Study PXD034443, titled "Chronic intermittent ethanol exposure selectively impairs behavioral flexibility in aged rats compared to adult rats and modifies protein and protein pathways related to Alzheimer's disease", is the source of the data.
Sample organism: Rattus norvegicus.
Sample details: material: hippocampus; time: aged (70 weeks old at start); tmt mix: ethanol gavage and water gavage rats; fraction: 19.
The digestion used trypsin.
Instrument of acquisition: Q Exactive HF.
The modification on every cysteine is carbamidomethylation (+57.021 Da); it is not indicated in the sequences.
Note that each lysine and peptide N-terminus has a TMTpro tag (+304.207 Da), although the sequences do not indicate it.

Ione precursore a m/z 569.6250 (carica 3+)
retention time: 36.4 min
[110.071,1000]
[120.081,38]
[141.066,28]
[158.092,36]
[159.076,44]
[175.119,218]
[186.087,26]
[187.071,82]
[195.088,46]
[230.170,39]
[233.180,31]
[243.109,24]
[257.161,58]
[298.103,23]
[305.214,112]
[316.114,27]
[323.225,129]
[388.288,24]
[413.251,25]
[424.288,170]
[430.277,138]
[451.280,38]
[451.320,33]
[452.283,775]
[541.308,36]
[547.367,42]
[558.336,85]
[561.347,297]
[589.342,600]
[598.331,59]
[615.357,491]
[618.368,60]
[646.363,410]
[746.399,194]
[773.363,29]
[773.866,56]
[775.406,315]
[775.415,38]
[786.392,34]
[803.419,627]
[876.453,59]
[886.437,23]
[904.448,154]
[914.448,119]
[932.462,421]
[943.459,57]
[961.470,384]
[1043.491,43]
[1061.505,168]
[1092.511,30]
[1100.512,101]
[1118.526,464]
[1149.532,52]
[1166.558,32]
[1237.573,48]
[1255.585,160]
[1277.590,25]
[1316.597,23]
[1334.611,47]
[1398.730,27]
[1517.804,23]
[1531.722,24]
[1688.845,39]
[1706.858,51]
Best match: FHGEEGMGQGVVR (confidence 99%)
Modifications: only the fixed ones
Precursor error: +0.1 ppm
Explained intensity: 93%
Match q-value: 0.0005
Marked peaks:
m/z 110.071: imm. H
m/z 120.081: imm. F
m/z 158.092: y1-NH3
m/z 159.076: internal GE-CO
m/z 175.119: y1
m/z 186.087: internal GQ
m/z 187.071: internal GE
m/z 195.088: internal HG
m/z 243.109: internal GQG
m/z 257.161: y2-NH3
m/z 298.103: internal GEE-H2O
m/z 305.214: tag ion
m/z 316.114: internal GEE
m/z 413.251: y4-NH3
m/z 424.288: a1
m/z 430.277: y4
m/z 452.283: b1
m/z 541.308: y5-NH3
m/z 558.336: y5
m/z 561.347: a2
m/z 589.342: b2
m/z 598.331: y6-NH3
m/z 615.357: y6
m/z 618.368: a3
m/z 646.363: b3
m/z 746.399: y7
m/z 775.406: b4
m/z 786.392: y8-NH3
m/z 803.419: y8
m/z 876.453: a5
m/z 886.437: b5-H2O
m/z 904.448: b5
m/z 914.448: y9-H2O
m/z 932.462: y9
m/z 943.459: b6-H2O
m/z 961.470: b6
m/z 1043.491: y10-H2O
m/z 1061.505: y10
m/z 1092.511: b7
m/z 1100.512: y11-H2O
m/z 1118.526: y11
m/z 1149.532: b8
m/z 1237.573: y12-H2O
m/z 1255.585: y12
m/z 1277.590: b9
m/z 1316.597: b10-H2O
m/z 1334.611: b10
m/z 1706.858: prec